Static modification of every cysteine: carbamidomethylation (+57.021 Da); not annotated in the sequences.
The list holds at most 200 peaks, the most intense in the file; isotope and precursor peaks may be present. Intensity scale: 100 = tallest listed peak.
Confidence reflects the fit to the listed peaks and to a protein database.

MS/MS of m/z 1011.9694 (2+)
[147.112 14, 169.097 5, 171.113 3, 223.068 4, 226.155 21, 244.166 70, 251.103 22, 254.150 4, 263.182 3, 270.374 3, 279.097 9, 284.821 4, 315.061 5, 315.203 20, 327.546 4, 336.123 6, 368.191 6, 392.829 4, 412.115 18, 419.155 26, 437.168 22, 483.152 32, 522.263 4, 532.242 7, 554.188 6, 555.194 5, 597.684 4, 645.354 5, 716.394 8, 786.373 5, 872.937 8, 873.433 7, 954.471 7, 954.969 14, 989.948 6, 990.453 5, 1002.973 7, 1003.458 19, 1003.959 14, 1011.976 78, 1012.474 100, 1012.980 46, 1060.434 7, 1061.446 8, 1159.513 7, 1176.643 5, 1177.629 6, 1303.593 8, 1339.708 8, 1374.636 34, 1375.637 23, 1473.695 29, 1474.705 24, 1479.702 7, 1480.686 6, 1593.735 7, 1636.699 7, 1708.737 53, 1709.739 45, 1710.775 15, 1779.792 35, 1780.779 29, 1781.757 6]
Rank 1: DYGTIVANFESFINDAPK + a sodium ion in place of a proton (+21.982 Da) (site open)
Probability correct: 0.90
Also possible: -
Organism: Bdellovibrio bacteriovorus; Precursor neutral mass: 2021.924 Da
Explained peaks: 147.11 [y(1)], 169.10 [internal AP], 171.11 [internal VA], 226.16 [y(2)-H2O], 244.17 [y(2)], 251.10 [a(2)], 279.10 [b(2)], 315.20 [y(3)], 336.12 [b(3)], 419.16 [b(4)-H2O], 437.17 [b(4)], 532.24 [b(5)-H2O], 872.94 [y(16)++], 873.43 [y(16)++ iso1], 954.47 [y(17)++], 954.97 [y(17)++ iso1], 1002.97 [precursor-H2O++], 1003.46 [precursor-NH3++], 1003.96 [precursor-NH3++ iso1], 1011.98 [precursor++], 1012.47 [precursor++ iso1], 1012.98 [precursor++ iso2], 1303.59 [y(11)], 1374.64 [y(12)], 1375.64 [y(12) iso1], 1473.70 [y(13)], 1474.71 [y(13) iso1], 1479.70 [b(13)], 1593.74 [b(14)], 1708.74 [b(15)], 1709.74 [b(15) iso1], 1779.79 [b(16)]

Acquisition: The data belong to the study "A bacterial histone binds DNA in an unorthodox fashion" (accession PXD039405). Conditions of this sample: organism: Bdellovibrio bacteriovorus; material: cells; extract: whole cell extract; method: Q Exactive, HCD, 120 min gradient. Protease: trypsin. Fragmentation was carried out by HCD.